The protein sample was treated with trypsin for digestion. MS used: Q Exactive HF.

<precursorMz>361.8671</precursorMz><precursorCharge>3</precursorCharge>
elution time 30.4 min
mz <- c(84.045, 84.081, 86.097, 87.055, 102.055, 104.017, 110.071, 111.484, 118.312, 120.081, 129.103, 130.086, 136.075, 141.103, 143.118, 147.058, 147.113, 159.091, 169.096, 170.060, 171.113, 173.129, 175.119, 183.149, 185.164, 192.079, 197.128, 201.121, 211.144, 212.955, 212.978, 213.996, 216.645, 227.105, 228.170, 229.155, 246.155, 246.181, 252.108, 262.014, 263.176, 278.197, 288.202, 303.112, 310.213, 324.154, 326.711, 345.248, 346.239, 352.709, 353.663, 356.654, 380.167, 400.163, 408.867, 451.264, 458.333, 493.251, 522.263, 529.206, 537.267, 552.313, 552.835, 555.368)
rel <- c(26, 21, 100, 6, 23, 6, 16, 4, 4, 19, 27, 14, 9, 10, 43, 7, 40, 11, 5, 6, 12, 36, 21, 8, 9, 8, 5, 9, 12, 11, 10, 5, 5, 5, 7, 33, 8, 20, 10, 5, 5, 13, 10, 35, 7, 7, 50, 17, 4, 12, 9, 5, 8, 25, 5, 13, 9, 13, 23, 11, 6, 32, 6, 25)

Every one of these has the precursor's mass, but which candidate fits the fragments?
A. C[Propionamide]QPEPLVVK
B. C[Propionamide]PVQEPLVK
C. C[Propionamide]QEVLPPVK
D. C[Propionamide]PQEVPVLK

Candidate A: C[Propionamide]QPEPLVVK. b and y ions matched: 9 for A, 2 for B, 3 for C and 4 for D.

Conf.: very high, 99%
Interpreted peaks: 86.097 = immonium L/I, 147.113 = y1, 173.129 = y3 2+, 303.112 = b2, 229.155 = y2-NH3, 129.103 = y1-H2O, 84.045 = immonium E-H2O, 400.163 = b3, 102.055 = immonium E, 84.081 = immonium K-NH3, 246.181 = y2, 345.248 = y3, 130.086 = y1-NH3, 278.197 = y5 2+, 529.206 = b4, 458.333 = y4, 324.154 = internal PEP, 147.058 = a1, 310.213 = internal PLV, 228.170 = y2-H2O